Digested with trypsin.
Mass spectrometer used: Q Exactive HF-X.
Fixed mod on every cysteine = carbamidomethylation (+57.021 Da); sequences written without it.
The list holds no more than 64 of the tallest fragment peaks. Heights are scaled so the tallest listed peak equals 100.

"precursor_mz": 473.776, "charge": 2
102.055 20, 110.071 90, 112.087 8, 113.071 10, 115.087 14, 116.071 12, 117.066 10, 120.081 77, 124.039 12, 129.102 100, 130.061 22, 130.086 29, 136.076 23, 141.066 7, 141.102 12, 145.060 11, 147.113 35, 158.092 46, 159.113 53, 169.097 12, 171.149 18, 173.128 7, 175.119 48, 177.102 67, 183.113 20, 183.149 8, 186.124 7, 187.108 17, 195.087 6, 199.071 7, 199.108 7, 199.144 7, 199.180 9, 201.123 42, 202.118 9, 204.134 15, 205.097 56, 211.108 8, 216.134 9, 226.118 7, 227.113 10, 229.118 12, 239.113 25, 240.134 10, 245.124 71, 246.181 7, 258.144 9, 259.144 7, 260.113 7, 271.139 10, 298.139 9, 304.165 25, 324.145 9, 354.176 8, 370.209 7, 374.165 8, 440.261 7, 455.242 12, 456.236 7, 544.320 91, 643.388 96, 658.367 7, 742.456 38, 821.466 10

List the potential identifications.
GFVVGNVVR (95%)

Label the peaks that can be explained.
643.388 y6; 544.320 y5; 120.081 imm. F; 177.102 a2; 205.097 b2; 175.119 y1; 158.092 y1-NH3; 742.456 y7; 304.165 b3; 271.139 int VGN; 112.087 imm. R-NH3; 370.209 int VVGN

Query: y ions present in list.
y1, y5, y6 and y7.